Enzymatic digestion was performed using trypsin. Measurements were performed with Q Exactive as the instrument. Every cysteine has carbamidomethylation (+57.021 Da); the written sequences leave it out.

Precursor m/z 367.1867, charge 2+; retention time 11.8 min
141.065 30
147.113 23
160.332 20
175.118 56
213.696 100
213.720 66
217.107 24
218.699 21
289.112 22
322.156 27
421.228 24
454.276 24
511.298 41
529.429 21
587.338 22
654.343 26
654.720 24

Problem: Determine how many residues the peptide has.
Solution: 7 residues long.

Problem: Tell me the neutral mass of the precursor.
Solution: The m/z less the proton mass (1.00728), all multiplied by 2, is 732.359 Da.

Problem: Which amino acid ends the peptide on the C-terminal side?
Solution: Arginine, symbol R.

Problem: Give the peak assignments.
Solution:
175.118 → y(1)
322.156 → y(2)
421.228 → y(3)
454.276 → y(4)-CH4SO
511.298 → y(5)-CH4SO
141.065 → b(2)-H2O

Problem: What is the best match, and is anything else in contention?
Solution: GTGPVM[Oxidation]R (fairly confident)